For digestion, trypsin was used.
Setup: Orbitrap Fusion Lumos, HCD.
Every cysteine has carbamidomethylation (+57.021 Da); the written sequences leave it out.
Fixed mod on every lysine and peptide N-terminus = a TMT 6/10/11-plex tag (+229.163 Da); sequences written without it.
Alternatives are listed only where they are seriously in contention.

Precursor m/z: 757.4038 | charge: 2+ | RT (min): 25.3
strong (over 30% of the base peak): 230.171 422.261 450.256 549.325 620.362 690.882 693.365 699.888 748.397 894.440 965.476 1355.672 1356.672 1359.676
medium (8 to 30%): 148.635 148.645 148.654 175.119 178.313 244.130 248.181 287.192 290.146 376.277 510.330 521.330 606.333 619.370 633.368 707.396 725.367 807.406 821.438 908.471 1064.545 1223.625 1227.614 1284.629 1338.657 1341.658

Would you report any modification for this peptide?
No, nothing to report.

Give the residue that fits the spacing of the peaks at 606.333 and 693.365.
They sit 87.032 apart, and that matches serine (S) (residue mass 87.032).

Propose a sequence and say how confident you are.
GYVASNSKDD
Estimated confidence: very likely
Competing matches: none

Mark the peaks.
230.171	intact tag
287.192	b_1
422.261	a_2
450.256	b_2
521.330	a_3
549.325	b_3
606.333	y_3
620.362	b_4
633.368	b_8^2
690.882	b_9^2
693.365	y_4
707.396	b_5
748.397	precursor-18^2
807.406	y_5
821.438	b_6
894.440	y_6
908.471	b_7
965.476	y_7
1064.545	y_8
1227.614	y_9

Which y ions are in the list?
y3, y4, y5, y6, y7, y8 and y9.

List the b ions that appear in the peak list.
b1, b2, b3, b4, b5, b6, b7, b8 and b9.

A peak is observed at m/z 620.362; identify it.
m/z 620.362 corresponds to b_4, i.e. the first 4 residues (GYVA), charge 1+.